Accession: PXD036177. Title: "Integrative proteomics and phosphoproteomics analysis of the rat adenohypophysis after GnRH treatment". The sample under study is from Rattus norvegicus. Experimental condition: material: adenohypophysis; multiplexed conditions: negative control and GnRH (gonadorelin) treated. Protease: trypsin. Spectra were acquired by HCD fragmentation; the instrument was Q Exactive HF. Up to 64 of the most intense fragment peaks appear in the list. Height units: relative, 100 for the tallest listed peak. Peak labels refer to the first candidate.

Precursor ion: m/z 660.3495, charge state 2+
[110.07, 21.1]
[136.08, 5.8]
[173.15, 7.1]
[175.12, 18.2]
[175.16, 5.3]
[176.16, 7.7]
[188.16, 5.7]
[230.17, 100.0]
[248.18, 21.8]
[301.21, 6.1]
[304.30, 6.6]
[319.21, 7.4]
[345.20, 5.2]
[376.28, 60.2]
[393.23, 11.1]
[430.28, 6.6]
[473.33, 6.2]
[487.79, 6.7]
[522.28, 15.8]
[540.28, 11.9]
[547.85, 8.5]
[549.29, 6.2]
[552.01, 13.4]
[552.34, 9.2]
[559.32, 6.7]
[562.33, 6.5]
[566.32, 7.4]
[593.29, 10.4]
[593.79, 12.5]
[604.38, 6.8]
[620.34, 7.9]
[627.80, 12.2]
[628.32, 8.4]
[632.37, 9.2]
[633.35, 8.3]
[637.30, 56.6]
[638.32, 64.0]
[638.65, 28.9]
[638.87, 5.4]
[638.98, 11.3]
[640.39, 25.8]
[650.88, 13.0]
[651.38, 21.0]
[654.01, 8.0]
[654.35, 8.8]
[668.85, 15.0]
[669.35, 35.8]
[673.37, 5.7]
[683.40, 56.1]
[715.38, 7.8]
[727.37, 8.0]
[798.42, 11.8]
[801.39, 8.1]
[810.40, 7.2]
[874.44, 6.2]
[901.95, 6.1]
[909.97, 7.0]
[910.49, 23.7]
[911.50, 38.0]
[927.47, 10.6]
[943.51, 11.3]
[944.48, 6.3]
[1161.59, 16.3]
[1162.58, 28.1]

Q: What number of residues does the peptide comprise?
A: 7 residues.

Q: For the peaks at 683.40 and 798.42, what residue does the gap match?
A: Peak-to-peak difference 115.02; matches asparagine (N) with deamidation, residue mass 115.03.

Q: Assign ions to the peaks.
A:
376.28,y1+
683.40,y4+
798.42,y5+
927.47,y6+
393.23,b1+
522.28,b2+
637.30,b3+
136.08,imm(Y)
230.17,cleaved tag

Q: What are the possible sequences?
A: [TMT6plex]-YEN[Deamidated]GYSK[TMT6plex] (fairly confident)

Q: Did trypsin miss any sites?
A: None present.

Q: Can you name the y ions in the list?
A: y1, y4, y5 and y6.

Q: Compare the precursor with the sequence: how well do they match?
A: Compared with the calculated m/z (660.3478), the error amounts to +2.6 ppm.

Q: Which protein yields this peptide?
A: Herc6 protein (Herc6, Q5U2P8), residues 933 to 939.